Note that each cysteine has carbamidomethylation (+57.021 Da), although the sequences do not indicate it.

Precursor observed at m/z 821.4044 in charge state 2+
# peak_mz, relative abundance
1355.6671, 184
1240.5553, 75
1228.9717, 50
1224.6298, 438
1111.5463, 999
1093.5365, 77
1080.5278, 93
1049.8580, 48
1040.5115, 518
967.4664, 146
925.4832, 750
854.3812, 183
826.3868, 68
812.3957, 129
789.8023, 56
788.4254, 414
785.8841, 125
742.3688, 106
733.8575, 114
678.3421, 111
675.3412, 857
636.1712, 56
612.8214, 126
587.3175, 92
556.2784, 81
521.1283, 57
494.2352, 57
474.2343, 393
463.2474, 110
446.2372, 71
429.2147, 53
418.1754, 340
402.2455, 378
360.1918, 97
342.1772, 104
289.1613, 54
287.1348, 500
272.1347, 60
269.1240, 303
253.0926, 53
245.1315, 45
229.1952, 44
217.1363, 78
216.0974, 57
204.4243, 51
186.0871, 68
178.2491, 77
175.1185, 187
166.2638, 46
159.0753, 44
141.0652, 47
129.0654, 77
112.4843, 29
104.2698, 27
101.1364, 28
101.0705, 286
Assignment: ASQMIADHIGTDLNR (99%)
PTMs: none | Elemental formula: C67H112N22O24S | Calculated monoisotopic mass: 1640.7941 Da | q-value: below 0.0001 | From protein: DNA polymerase III subunit delta (holA, A0A2G8I8Z1) | Location: 167-181 | Organism: Prevotella intermedia
Assignments: 1111.5463 (y10), 675.3412 (y6), 925.4832 (y8), 1040.5115 (y9), 287.1348 (b3), 1224.6298 (y11), 788.4254 (y7), 402.2455 (y3), 418.1754 (b4), 269.1240 (b3-18), 101.0705 (immonium Q), 175.1185 (y1), 1355.6671 (y12), 854.3812 (b8), 967.4664 (b9), 812.3957 (p-18^2+), 612.8214 (y11^2+), 785.8841 (y14^2+), 733.8575 (y13-17^2+), 678.3421 (y12^2+), 463.2474 (y8^2+), 742.3688 (y13^2+), 556.2784 (y10^2+), 217.1363 (MI-28 internal), 1093.5365 (y10-18), 1240.5553 (b12), 826.3868 (a8), 272.1347 (y2-17), 216.0974 (SQ internal), 289.1613 (y2), 253.0926 (DH internal), 141.0652 (b2-18), 245.1315 (MI internal), 159.0753 (b2)

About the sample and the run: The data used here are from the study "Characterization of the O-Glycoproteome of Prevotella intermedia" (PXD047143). The biological source of the sample is Prevotella intermedia ATCC 25611 = DSM 20706. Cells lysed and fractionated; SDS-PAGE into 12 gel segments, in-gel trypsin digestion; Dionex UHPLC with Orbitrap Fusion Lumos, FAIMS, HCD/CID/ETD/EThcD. Sample details: strain: ATCC 25611. Proteolysis was carried out with trypsin. Instrument of acquisition: Orbitrap Fusion Lumos.